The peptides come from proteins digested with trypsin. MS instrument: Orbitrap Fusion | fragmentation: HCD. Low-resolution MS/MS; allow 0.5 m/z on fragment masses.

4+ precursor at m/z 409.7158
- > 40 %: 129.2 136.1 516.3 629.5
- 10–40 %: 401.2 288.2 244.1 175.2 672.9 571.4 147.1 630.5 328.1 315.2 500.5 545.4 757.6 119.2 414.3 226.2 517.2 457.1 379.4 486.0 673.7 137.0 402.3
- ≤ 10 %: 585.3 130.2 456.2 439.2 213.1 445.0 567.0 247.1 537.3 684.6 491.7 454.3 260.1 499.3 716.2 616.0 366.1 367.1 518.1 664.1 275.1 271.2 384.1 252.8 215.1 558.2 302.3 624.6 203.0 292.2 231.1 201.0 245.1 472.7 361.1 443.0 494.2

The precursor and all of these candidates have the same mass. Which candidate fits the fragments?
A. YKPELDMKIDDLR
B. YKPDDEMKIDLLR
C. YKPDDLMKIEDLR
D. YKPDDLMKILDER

The answer is B, YKPDDEMKIDLLR. Matches (b and y ions) = 8 for A, 16 for B, 10 for C and 10 for D.

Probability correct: 0.99
Ions assigned:
* 175.2 = y1
* 288.2 = y2
* 401.2 = y3
* 516.3 = y4
* 629.5 = y5
* 315.2 = y5^2
* 757.6 = y6
* 379.4 = y6^2
* 445.0 = y7^2
* 567.0 = y9^2
* 624.6 = y10^2
* 672.9 = y11^2
* 292.2 = b2
* 271.2 = y2-17
* 499.3 = y4-17
* 136.1 = imm(Y)
* 402.3 = y3 isotope
* 517.2 = y4 isotope
* 630.5 = y5 isotope